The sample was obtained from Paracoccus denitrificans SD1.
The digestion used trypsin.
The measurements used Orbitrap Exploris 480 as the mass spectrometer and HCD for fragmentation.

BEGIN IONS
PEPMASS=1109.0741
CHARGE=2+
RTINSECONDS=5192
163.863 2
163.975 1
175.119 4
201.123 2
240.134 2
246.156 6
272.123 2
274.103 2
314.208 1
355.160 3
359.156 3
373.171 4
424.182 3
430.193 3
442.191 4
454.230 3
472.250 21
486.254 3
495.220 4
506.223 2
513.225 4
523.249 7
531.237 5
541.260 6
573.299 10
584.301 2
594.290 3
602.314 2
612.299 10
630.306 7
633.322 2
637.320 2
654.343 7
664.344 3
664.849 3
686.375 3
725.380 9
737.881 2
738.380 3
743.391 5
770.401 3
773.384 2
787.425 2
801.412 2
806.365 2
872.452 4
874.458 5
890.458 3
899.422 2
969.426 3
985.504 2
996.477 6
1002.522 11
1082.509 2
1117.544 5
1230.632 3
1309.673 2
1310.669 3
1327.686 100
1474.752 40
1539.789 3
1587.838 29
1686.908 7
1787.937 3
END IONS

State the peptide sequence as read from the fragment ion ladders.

The 2+ precursor ion, m/z 1109.0741, has neutral mass 2216.134 Da.

y-ion series, C-terminus onward, starting at 19.018 (water plus a proton):
y1 175.119: +156.101 = R
y2 246.156: +71.037 = A
y4 472.250: +226.094 = a mass that would fit E + P
y5 573.299: +101.049 = T
y6 686.375: +113.076 = L/I
y7 787.425: +101.050 = T
y8 874.458: +87.033 = S
y9 1002.522: +128.064 = Q
y10 1117.544: +115.022 = D
y11 1230.632: +113.088 = L/I
y12 1327.686: +97.054 = P
y13 1474.752: +147.066 = F
y14 1587.838: +113.086 = L/I
y15 1686.908: +99.070 = V
y16 1787.937: +101.029 = T
MH+ - last y ion: 429.20 = a gap, not read here

We read the b series from the N-terminus, starting from a proton (1.007):
b ion 430.193: +429.186 = a gap, not read here
b ion 531.237: +101.044 = T
b ion 630.306: +99.069 = V
b ion 743.391: +113.085 = L/I
b ion 890.458: +147.067 = F

Putting the steps together: {429.186}TVLFPLDQSTLT{226.094}AR. This is not a full sequence. Each L may be isoleucine.

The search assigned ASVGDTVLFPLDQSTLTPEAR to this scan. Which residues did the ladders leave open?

Gap 429.186 -> ASVGD (429.186)
Gap 226.094 -> PE (226.095)
Calculated mass 2216.132 Da; observed 2216.134 Da.

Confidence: 95%
Ions assigned:
mz,ion
175.12,y1
246.16,y2
472.25,y4
573.30,y5
686.38,y6
787.43,y7
874.46,y8
1002.52,y9
1117.54,y10
1230.63,y11
1327.69,y12
664.34,y12²⁺
1474.75,y13
737.88,y13²⁺
1587.84,y14
1686.91,y15
1787.94,y16
430.19,b5
531.24,b6
630.31,b7
743.39,b8
890.46,b9
770.40,y7-NH3
985.50,y9-NH3
1309.67,y12-H2O
1310.67,y12-NH3
240.13,b3-H2O
513.23,b6-H2O
612.30,b7-H2O
725.38,b8-H2O
872.45,b9-H2O
602.31,a7
201.12,TV internal
272.12,VGD internal
274.10,GDT internal
314.21,TVL internal
359.16,SVGD internal
373.17,VGDT internal
454.23,PLDQ internal
541.26,PLDQS internal
664.85,y12²⁺ isotope
738.38,y13²⁺ isotope